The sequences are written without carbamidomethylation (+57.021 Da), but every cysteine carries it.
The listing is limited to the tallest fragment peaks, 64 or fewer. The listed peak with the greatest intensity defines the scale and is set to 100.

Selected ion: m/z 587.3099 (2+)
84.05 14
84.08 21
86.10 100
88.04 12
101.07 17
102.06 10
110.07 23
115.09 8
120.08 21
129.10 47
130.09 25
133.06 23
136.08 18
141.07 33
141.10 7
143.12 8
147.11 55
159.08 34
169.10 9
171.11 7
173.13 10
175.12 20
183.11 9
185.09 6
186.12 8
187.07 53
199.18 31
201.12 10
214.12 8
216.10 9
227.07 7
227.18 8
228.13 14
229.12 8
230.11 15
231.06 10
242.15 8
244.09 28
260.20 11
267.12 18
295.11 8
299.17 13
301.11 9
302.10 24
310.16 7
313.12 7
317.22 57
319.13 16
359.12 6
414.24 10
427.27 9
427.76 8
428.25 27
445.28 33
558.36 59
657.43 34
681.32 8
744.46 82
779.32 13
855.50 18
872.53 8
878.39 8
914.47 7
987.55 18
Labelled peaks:
ion	m/z
immonium L/I	86.10
y7	744.46
y5	558.36
y3	317.22
y1	147.11
b2	187.07
y1-H2O	129.10
y6	657.43
a2	159.08
y4	445.28
int DQ	244.09
y4-NH3	428.25
y1-NH3	130.09
b3	302.10
immonium K-NH3	84.08
y9	987.55
y8-NH3	855.50
immonium Q	101.07
immonium Q-NH3	84.05
int IQG	299.17
immonium D	88.04
y2	260.20
int DD	231.06
y4-H2O	427.27
int QS	216.10
y8-H2O(2+)	427.76
int IQ	242.15
int GL-CO	143.12
y8	872.53
int GL	171.11
int DDQ	359.12
Top hit: ADDQSVIQGLK
Match confidence: very strong
Formula: C49H84N14O19 | Calculated monoisotopic mass: 1172.6037 Da | Error: +1.3 ppm | Bond coverage: 9 of 10 | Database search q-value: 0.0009 | Precursor neutral mass: 1172.605 Da

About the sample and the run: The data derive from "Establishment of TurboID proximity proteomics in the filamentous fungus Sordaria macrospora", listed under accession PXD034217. Origin (species): Sordaria macrospora. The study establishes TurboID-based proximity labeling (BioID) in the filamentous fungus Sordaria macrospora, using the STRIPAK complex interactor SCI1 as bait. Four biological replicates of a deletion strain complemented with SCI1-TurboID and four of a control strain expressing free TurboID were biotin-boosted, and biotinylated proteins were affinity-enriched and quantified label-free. Conditions of this sample: material: mycelium; medium: Sordaria Westergaard's medium with 50 nM biotin and 40 mg/L arginine; time: 4 days growth; treatment: biotin boost 10 µM, 30 min; extract: biotin affinity purification (Strep-Tactin). Protease: trypsin. Spectra from Q Exactive HF. Where isotope peaks gave a fragment's charge, it was converted to its singly charged m/z.